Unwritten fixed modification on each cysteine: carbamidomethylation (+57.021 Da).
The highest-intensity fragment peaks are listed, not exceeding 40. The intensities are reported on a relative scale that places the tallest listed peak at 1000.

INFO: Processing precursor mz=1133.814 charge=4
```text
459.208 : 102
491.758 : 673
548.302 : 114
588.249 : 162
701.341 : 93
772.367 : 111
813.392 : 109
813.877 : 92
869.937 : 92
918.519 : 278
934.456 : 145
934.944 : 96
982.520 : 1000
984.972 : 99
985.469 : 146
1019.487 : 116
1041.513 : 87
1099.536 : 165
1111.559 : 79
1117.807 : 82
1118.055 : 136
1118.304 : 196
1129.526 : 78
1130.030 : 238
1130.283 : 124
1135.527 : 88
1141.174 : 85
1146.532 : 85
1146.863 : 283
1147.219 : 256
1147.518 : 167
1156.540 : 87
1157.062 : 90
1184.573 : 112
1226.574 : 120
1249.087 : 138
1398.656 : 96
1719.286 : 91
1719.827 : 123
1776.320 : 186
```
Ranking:
#1 LADLM[+15.9949]EEHKTELAQLETLDNGKPINETTNGDIPLAIEHM[+15.9949]R, 0.90
Theoretical neutral mass: 4531.2211 Da
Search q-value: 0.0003
From protein: Putative aldehyde dehydrogenase DhaS (dhaS, O34660)
Residues: 90-129
Taxon: Bacillus subtilis
Stretches of unproven order: L1-T10, E11-Q14, D19-N20, G21-D31, P33-L34, H38-R40
Ion assignments: {"y8": 982.520, "y8 2+": 491.758, "b31 3+ 13C": 1146.863, "p-CH4SO 4+ 13C2": 1118.304, "b20-NH3 2+": 1147.518, "y4": 588.249, "b17 2+ 13C": 985.469, "b16 2+": 934.456, "p-CH4SO 4+ 13C": 1118.055, "y9 2+": 548.302, "b10": 1184.573, "y6": 772.367, "b14 2+": 813.392, "y3": 459.208, "b17 2+": 984.972, "y5": 701.341, "b15 2+": 869.937, "b31 2+": 1719.286, "b18 2+": 1041.513, "b31 3+": 1146.532, "p-CH4SO 4+": 1117.807, "y20 2+": 1111.559}

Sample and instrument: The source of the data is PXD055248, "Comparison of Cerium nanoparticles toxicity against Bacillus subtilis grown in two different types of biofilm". The biological source of the sample is Bacillus subtilis. Sample conditions: strain: NCIB3610. The peptides result from digestion with trypsin. These spectra were measured on Q Exactive.